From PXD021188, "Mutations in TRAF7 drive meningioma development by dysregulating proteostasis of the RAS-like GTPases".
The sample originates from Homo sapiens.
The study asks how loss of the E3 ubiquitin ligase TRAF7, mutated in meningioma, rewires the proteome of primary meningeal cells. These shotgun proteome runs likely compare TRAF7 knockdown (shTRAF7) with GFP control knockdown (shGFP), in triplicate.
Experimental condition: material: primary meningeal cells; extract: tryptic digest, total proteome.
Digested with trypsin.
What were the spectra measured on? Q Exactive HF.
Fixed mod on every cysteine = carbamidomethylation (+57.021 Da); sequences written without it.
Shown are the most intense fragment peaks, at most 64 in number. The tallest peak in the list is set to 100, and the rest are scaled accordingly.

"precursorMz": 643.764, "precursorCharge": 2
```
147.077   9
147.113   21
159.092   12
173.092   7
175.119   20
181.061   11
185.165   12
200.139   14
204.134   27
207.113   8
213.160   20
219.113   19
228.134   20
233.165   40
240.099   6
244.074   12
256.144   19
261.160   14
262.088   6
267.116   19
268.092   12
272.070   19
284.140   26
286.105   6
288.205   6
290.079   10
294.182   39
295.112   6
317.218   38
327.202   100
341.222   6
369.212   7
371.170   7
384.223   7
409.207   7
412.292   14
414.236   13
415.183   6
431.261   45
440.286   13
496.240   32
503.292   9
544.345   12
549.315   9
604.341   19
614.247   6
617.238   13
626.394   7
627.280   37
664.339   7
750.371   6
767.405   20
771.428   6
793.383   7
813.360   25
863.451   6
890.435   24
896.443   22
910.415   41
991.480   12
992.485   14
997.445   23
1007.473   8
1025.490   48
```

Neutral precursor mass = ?
By the relation M = (m/z − 1.00728) × 2, M is 1285.513 Da.

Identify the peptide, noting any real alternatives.
ECSPWMSDFK
Confidence: 99%

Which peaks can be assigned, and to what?
147.113 [y1] | 294.182 [y2] | 409.207 [y3] | 496.240 [y4] | 627.280 [y5] | 813.360 [y6] | 910.415 [y7] | 997.445 [y8] | 290.079 [b2] | 272.070 [b2-H2O] | 262.088 [a2] | 371.170 [int SPW] | 415.183 [int PWM] | 617.238 [int PWMSD] | 159.092 [imm W]